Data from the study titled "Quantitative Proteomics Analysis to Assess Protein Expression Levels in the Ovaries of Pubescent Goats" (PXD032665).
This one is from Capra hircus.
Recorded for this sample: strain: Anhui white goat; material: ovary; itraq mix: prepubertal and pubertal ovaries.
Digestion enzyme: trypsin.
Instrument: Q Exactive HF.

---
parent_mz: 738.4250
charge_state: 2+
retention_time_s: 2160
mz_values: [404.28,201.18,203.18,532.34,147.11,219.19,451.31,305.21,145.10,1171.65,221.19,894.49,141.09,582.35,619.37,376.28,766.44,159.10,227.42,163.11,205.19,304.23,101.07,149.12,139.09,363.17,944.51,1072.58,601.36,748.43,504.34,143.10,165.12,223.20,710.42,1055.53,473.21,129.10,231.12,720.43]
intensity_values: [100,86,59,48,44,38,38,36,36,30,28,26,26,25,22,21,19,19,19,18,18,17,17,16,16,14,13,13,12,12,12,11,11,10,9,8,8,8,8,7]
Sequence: [+304.2054]-VQSFQMK[+304.2054]
ID confidence: 99%
Lower-ranked matches: nothing close
Chemical formula: C52[13C]14H110N16[15N]2O17S
Theoretical neutral mass: 1474.8427 Da
Mass error: -4.9 ppm
Cleavages seen: 6 of 6
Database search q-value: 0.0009
Order not shown by the fragments: none
Annotation: 404.28 b1, 532.34 b2, 451.31 y1, 305.21 whole tag, 894.49 b5, 582.35 y2, 619.37 b3, 376.28 a1, 766.44 b4, 101.07 immonium Q, 944.51 y5, 1072.58 y6, 601.36 b3-H2O, 748.43 b4-H2O, 504.34 a2, 710.42 y3, 1055.53 y6-NH3